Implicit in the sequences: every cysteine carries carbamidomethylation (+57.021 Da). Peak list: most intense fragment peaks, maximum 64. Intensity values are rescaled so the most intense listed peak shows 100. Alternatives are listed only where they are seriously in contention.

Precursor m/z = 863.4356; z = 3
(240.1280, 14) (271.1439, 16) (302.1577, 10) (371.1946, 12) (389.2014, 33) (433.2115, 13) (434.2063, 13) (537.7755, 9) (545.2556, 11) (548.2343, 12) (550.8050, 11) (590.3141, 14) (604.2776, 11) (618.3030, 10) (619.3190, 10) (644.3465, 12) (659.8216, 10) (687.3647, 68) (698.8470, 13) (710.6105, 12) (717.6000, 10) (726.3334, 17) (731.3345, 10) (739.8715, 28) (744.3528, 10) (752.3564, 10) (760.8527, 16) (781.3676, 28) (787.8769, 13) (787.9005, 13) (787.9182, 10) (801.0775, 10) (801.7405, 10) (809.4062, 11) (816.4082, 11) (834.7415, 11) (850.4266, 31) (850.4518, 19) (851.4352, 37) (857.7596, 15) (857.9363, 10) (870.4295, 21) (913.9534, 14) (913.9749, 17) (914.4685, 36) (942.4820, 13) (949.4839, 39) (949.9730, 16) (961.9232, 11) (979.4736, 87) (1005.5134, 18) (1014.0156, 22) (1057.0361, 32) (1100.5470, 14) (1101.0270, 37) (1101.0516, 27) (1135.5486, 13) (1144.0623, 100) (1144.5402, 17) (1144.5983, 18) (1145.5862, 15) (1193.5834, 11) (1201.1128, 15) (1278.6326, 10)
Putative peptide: STISSSQAPTHGIQTIEYPSDGAIK 90%
Calculated monoisotopic mass: 2587.2766 Da | Precursor mass error: +3.2 ppm | Matched intensity: 52% | Backbone bonds with an ion: 11 of 24 | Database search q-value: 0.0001 | Protein: Uncharacterized protein (NEF87_000605, A0ABY6HLE5) | Position in protein: 262-286 | Species: Candidatus Lokiarchaeum
Annotated peaks: 371.1946 -> b4-18, 389.2014 -> b4, 537.7755 -> y10-18^2, 545.2556 -> b6-18, 590.3141 -> y6, 687.3647 -> y7, 739.8715 -> b15-18^2, 744.3528 -> b8-18, 850.4266 -> y8, 857.7596 -> parent-17^3, 913.9749 -> y17^2, 914.4685 -> y17^2 13C, 949.4839 -> y18^2, 979.4736 -> y9, 1057.0361 -> y20^2, 1100.5470 -> y21^2, 1101.0270 -> b21^2, 1101.0516 -> y21^2 13C, 1135.5486 -> y22-17^2, 1144.0623 -> y22^2, 1193.5834 -> y11

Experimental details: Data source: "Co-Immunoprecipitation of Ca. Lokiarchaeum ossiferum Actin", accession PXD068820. Derived from Candidatus Lokiarchaeum ossiferum. Sample details: material: formaldehyde-crosslinked cell lysate; treatment: anti-Lokiactin antibody pull-down; extract: immunoprecipitation, on-bead digest. Digestion of the proteins employed trypsin. Which instrument? timsTOF HT.